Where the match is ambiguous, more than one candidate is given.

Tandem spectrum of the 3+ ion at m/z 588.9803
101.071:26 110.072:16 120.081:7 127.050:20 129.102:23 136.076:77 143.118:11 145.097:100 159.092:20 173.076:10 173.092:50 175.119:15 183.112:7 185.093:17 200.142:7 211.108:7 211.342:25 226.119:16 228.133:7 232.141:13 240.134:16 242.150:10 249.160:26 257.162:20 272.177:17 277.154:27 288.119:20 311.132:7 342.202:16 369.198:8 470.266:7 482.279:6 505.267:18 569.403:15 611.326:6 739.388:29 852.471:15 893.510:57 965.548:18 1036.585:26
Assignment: TADPSGSLALLQELHGR [99%]
Mods: none
Chemical formula: C75H125N23O26
Calculated mass: 1763.9166 Da
Protein's organism: Bacillus subtilis
Order taken from the database: T1-A2, P4-L8
Peak annotations: 175.119 y1 +R; 232.141 y2 +G; 369.198 y3 +H; 482.279 y4 +L; 611.326 y5 +E; 739.388 y6 +Q; 852.471 y7 +L; 965.548 y8 +L; 1036.585 y9 +A; 173.092 b2 +TA; 288.119 b3 +D; 145.097 a2; 101.071 imm Q; 110.072 imm H

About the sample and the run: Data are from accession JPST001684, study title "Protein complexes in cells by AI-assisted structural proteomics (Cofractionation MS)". The material is from Bacillus subtilis subsp. subtilis str. 168. The study maps protein–protein interactions in Bacillus subtilis by combining in-cell crosslinking MS, co-fractionation MS and AlphaFold-Multimer structure prediction. In this co-fractionation dataset, lysates of cells crosslinked in vivo with DSSO and of untreated cells (three replicates each) were separated by size exclusion chromatography and fractions analysed by label-free LC-MS/MS to compare co-elution profiles. Sample details: strain: 168. Digestion protease: trypsin. The instrument was Q Exactive.